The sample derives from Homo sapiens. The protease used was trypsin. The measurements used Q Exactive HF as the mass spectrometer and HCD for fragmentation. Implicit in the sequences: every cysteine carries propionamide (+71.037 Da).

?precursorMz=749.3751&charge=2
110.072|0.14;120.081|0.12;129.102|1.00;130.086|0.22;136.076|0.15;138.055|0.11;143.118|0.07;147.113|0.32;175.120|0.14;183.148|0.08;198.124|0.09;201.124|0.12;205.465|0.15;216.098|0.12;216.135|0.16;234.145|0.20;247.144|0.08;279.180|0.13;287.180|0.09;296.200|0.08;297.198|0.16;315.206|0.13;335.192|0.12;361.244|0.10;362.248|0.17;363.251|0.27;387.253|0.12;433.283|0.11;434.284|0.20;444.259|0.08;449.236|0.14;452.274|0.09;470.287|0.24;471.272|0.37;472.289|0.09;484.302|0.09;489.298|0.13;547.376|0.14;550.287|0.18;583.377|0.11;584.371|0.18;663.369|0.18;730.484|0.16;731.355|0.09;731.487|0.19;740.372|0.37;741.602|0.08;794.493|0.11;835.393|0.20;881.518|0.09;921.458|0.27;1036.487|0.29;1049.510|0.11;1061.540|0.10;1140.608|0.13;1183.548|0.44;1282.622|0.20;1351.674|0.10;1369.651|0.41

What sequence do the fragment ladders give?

The precursor ion at m/z 749.3751 carries charge 2+, so its neutral mass is 1496.736 Da.

Beginning at water plus a proton (19.018), read the y ions from the C-terminus:
y1 147.113: +128.095 = K
y2 234.145: +87.032 = S
y3 335.192: +101.047 = T
y4 449.236: +114.044 = N
y5 550.287: +101.051 = T
y6 663.369: +113.082 = L/I
y8 921.458: +258.089 = a mass that would fit E + E
y9 1036.487: +115.029 = D
y10 1183.548: +147.061 = F
y11 1282.622: +99.074 = V
y12 1369.651: +87.029 = S
The whole peptide (MH+) lies 128.09 above the last y ion, matching K

With a proton (1.007) as the starting point, the b ladder from the N-terminus reads:
b2 216.135: +215.128 = a gap (could be K + S, in either order)
b3 315.206: +99.071 = V
b? 835.393: +520.187 = an unresolved gap
b? 1049.510: +214.117 = a gap (could be L/I + T, in either order)

What the steps support is KSVFD[258.089]LTNTSK; they leave the rest open. Each L may be isoleucine.

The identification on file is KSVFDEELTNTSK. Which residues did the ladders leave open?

The gap of 258.089 is EE, calculated 258.085.
The peptide's calculated mass is 1496.736 Da.

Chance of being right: 99%
What each peak is: 120.081 imm. F, 129.102 y1-H2O, 130.086 y1-NH3, 147.113 y1, 198.124 b2-H2O, 216.098 int(TN), 216.135 b2, 234.145 y2, 247.144 int(VF), 297.198 b3-H2O, 315.206 b3, 335.192 y3, 444.259 b4-H2O, 449.236 y4, 550.287 y5, 663.369 y6, 740.372 precursor-H2O++, 835.393 b7, 921.458 y8, 1036.487 y9, 1049.510 b9, 1183.548 y10, 1282.622 y11, 1369.651 y12